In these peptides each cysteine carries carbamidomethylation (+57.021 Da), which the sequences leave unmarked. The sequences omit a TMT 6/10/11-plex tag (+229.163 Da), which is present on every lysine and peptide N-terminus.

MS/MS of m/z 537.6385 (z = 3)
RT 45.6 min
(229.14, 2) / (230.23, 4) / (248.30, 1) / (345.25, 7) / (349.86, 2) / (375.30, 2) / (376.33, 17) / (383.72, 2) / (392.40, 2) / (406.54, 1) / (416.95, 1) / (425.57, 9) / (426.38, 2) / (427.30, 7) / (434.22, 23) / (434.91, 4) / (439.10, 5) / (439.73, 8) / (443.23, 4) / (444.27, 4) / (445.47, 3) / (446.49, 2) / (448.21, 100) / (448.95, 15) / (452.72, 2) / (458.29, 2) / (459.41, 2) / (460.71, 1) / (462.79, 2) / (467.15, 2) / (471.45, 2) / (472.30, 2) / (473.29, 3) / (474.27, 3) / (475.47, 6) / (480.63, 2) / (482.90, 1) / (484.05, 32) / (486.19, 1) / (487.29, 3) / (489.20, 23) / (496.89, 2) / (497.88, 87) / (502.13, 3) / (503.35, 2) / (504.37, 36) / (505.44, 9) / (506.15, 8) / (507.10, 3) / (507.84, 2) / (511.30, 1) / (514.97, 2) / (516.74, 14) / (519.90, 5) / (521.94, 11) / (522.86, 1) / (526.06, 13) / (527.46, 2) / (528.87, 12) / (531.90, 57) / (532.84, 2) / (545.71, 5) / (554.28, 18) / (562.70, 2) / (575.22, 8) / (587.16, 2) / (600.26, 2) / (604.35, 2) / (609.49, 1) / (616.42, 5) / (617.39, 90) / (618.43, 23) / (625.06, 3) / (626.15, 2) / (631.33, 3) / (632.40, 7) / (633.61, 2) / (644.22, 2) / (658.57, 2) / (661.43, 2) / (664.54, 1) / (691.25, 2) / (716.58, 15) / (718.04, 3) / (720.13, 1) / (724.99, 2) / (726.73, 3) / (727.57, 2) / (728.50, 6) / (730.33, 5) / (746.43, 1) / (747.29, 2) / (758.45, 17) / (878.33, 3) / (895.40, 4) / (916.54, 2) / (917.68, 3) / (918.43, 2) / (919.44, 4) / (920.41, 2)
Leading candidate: DQNGNHVIQK
How sure: 99%
Mods: only the fixed ones | Formula: C63[13C]8H117N19[15N]2O21 | Matched intensity: 62% | Cleavages seen: 8 of 9 | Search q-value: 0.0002 | Taxon: Paratrimastix pyriformis | Order not shown by the fragments: N3-G4
Peak annotations: 345.25 b1; 376.33 y1; 427.30 y5^2; 448.21 b6^2; 473.29 b2; 484.05 y6^2; 489.20 b7-H2O^2 or b7-NH3^2; 497.88 b7^2; 504.37 y2; 505.44 y2+i; 531.90 p-H2O^3; 554.28 b8^2; 617.39 y3; 716.58 y4; 758.45 b5; 895.40 b6

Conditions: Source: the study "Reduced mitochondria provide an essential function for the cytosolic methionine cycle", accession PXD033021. organism=Paratrimastix pyriformis. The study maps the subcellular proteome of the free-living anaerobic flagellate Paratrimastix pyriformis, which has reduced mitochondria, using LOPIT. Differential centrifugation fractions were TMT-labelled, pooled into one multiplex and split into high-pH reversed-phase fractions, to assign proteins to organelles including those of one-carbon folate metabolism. Experimental condition: material: cells; tmt channels: differential centrifugation subcellular fractions (LOPIT). Proteolytic enzyme: trypsin. Fragmentation: CID; instrument: Orbitrap Fusion. Fragment tolerance: 0.5 m/z.